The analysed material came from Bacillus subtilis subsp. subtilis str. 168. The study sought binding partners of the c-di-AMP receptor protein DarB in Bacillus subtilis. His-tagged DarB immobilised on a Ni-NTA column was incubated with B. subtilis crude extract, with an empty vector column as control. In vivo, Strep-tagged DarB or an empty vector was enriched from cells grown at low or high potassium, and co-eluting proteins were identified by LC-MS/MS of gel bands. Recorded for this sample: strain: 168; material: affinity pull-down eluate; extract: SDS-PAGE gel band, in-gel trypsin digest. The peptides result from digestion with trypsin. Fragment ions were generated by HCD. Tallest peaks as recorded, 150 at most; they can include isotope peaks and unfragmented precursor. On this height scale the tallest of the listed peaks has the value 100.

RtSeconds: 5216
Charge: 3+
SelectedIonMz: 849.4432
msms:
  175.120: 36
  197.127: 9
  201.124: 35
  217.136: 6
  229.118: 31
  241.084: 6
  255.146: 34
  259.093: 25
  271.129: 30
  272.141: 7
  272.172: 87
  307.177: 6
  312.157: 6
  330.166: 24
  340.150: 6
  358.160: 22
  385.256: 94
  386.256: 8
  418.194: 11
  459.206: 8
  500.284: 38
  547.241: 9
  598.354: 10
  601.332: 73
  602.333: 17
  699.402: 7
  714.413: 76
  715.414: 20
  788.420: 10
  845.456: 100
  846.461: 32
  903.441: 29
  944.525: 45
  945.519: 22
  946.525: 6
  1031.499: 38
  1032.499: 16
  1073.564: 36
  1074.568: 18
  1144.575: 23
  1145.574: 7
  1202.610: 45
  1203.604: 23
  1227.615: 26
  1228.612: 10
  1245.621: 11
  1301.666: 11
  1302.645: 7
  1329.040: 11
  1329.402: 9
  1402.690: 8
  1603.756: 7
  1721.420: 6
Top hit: (fo)-IEFEKLDQITVEEVMLTDIPR (0.80)
Observed mass: 2545.308 Da
Explained peaks:
- y_1, 175.120
- int(TV), 201.124
- int(LD), 229.118
- int(EE-H2O), 241.084
- y_2-NH3, 255.146
- int(EE), 259.093
- b_2, 271.129
- y_2, 272.172
- int(TVE-H2O), 312.157
- int(TVE), 330.166
- int(VEE-H2O), 340.150
- int(VEE), 358.160
- y_3, 385.256
- y_3 iso1, 386.256
- b_3, 418.194
- int(TVEE), 459.206
- y_4, 500.284
- b_4, 547.241
- y_5, 601.332
- y_5 iso1, 602.333
- y_6, 714.413
- y_6 iso1, 715.414
- b_6, 788.420
- y_7, 845.456
- y_7 iso1, 846.461
- b_7, 903.441
- y_8, 944.525
- b_8, 1031.499
- b_8 iso1, 1032.499
- y_9, 1073.564
- y_9 iso1, 1074.568
- b_9, 1144.575
- b_9 iso1, 1145.574
- y_10, 1202.610
- y_10 iso1, 1203.604
- b_10-H2O, 1227.615
- b_10-H2O iso1, 1228.612
- b_10, 1245.621
- y_11, 1301.666